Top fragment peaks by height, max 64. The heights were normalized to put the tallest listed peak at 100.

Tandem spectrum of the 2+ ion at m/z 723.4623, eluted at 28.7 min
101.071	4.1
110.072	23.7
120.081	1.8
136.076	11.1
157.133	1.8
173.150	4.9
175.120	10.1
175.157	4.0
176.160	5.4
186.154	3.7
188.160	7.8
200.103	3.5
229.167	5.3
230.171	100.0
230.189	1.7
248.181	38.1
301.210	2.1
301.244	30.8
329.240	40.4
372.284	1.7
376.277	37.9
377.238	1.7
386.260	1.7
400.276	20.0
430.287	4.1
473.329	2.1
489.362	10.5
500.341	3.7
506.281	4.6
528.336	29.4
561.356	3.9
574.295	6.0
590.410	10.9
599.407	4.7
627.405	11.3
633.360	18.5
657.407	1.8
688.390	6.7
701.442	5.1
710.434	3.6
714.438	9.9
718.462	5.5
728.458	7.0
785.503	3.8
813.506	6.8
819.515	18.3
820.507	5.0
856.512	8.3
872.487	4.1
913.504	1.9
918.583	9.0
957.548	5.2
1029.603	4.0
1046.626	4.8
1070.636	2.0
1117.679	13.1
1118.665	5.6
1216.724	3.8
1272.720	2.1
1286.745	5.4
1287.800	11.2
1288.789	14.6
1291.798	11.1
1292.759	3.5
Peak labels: 376.277 [y1], 489.362 [y2], 590.410 [y3], 718.462 [y4], 819.515 [y5], 918.583 [y6], 1117.679 [y8], 329.240 [b1], 400.276 [b2], 528.336 [b3], 627.405 [b4], 728.458 [b5], 856.512 [b6], 1070.636 [b8], 701.442 [y4-17], 710.434 [b5-18], 301.244 [a1], 372.284 [a2], 500.341 [a3], 599.407 [a4], 200.103 [internal AQ], 101.071 [imm Q], 230.171 [cleaved tag]
Possible sequences: {"[+229.1629]-VAQVTQTLK[+229.1629]": 0.99}
Backbone bonds with an ion: 8 of 8 | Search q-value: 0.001 | Source protein: Apolipoprotein B-100 (APOB, P04114) | Measured neutral mass: 1444.910 Da | Termini: one end was not made by the enzyme | Stretches of unproven order: none

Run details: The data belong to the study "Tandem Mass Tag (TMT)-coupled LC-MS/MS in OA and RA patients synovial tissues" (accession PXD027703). Sample organism: Homo sapiens. Recorded for this sample: run type: fraction series; material: synovial tissue; mixed groups: rheumatoid arthritis pools and osteoarthritis pools; extract: high pH reversed-phase peptide fraction. The enzyme used for digestion was trypsin. Mass spectrometer: Q Exactive. Fragmentation method: HCD.